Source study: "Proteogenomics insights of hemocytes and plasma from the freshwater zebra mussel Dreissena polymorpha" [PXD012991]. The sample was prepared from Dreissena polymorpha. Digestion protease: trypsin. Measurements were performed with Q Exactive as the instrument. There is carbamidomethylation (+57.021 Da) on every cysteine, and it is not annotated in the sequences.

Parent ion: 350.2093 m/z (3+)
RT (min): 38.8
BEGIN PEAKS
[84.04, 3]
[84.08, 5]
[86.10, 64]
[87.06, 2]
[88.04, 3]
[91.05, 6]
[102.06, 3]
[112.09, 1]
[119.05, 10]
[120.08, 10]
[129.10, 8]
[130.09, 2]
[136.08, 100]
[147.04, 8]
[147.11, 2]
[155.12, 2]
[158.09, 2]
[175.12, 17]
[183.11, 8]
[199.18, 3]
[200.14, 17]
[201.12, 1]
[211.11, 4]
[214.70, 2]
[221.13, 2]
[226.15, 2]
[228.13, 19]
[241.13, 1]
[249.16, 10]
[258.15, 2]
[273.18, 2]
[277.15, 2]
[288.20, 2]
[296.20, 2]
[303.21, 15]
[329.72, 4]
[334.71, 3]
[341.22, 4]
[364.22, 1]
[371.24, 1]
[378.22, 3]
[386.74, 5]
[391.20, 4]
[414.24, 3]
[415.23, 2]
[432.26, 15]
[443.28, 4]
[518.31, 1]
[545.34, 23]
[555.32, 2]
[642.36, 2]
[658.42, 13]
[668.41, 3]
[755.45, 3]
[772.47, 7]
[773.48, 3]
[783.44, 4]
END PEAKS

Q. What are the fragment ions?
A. 175.12 = y1, 303.21 = y2, 432.26 = y3, 545.34 = y4, 273.18 = y4 2+, 658.42 = y5, 329.72 = y5 2+, 772.47 = y6, 386.74 = y6 2+, 443.28 = y7 2+, 277.15 = b2, 391.20 = b3, 158.09 = y1-NH3, 414.24 = y3-H2O, 415.23 = y3-NH3, 755.45 = y6-NH3, 378.22 = y6-NH3 2+, 249.16 = a2, 200.14 = int. LN-CO, 228.13 = int. LN, 341.22 = int. LNL, 84.04 = imm. E-H2O, 84.08 = imm. K-NH3, 86.10 = imm. L/I, 87.06 = imm. N, 102.06 = imm. E, 112.09 = imm. R-NH3, 136.08 = imm. Y

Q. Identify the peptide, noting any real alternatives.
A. {"YLNLIEKR": "99%"}

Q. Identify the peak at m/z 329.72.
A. The annotation at m/z 329.72 is y5 2+, which stands for the last 5 residues (LIEKR), charge 2+.

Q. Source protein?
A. Glutathione S-transferase (DPMN_004071, A0A9D4MQK7), residues 130 to 137 (shared; other genes: 3).

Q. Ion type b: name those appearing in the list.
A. b2 and b3.